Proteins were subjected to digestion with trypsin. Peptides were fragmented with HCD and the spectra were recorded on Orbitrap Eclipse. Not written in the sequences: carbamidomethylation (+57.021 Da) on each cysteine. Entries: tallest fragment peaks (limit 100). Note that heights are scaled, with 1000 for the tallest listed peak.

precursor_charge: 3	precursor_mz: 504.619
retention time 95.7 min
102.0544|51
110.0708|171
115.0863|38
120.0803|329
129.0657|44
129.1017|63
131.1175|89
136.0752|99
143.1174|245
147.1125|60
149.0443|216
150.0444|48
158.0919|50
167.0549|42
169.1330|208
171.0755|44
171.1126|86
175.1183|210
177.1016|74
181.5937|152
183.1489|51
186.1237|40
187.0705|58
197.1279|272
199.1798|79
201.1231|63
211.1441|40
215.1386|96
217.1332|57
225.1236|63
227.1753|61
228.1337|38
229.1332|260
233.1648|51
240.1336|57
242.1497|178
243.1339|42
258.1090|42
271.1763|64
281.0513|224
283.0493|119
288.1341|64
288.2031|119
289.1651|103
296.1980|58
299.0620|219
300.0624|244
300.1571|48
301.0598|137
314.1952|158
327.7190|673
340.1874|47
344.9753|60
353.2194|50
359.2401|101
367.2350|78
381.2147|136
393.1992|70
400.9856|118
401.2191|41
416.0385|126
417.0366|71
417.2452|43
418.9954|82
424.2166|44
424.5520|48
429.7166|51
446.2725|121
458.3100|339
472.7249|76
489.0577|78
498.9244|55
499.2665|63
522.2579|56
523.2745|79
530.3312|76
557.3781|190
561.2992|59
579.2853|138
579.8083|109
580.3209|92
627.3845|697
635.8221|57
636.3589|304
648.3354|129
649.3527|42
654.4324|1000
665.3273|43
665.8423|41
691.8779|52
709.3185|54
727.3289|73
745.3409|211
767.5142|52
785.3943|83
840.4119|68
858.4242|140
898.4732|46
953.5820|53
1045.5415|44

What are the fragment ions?
175.1183 -> y1; 288.2031 -> y2; 359.2401 -> y3; 458.3100 -> y4; 557.3781 -> y5; 654.4324 -> y6; 327.7190 -> y6++; 767.5142 -> y7; 953.5820 -> y9; 171.1126 -> b2; 300.1571 -> b3; 745.3409 -> b8; 858.4242 -> b9; 158.0919 -> y1-NH3; 271.1763 -> y2-NH3; 727.3289 -> b8-H2O; 840.4119 -> b9-H2O; 143.1174 -> a2; 258.1090 -> internal-AGE; 296.1980 -> internal-PVV; 340.1874 -> internal-EIP; 367.2350 -> internal-PVVA; 102.0544 -> Imm-E

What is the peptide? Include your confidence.
1. GLESTAGEIPVVAIR [0.99]

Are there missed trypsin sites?
No, none.

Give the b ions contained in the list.
b2, b3, b8 and b9.

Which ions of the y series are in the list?
y1, y2, y3, y4, y5, y6, y7 and y9.

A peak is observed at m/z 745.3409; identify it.
The signal at m/z 745.3409 is annotated b8: the first 8 residues (GLESTAGE), charge 1+.